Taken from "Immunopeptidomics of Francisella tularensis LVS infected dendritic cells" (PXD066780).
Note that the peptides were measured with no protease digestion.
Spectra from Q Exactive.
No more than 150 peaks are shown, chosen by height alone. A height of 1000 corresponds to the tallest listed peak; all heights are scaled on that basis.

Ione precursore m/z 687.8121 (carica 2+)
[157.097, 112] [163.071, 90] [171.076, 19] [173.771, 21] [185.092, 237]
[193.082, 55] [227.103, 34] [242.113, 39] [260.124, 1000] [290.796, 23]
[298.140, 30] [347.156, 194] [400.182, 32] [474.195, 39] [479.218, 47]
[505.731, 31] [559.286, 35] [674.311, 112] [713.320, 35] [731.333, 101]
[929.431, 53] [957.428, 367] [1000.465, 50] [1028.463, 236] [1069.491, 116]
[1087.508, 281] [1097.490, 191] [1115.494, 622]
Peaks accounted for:
y2 +SG: 163.071
y3 +P: 260.124
y4 +S: 347.156
b4: 474.195
b6 +LS: 674.311
b7 +G: 731.333
b9 +PE: 957.428
b9 2+: 479.218
b10 +A: 1028.463
b11 +S: 1115.494
y3-H2O: 242.113
y5-H2O: 400.182
b7-H2O: 713.320
b10-H2O 2+: 505.731
b11-H2O: 1097.490
a9: 929.431
a10: 1000.465
a11: 1087.508
int SP-CO: 157.097
int SP: 185.092
int PE: 227.103
int PEA: 298.140
Hits:
1. SDRDLSGPEASPSG (confidence 99%)
Modifications: none; Elemental formula: C54H87N17O25; Cleavages seen: 7 of 13; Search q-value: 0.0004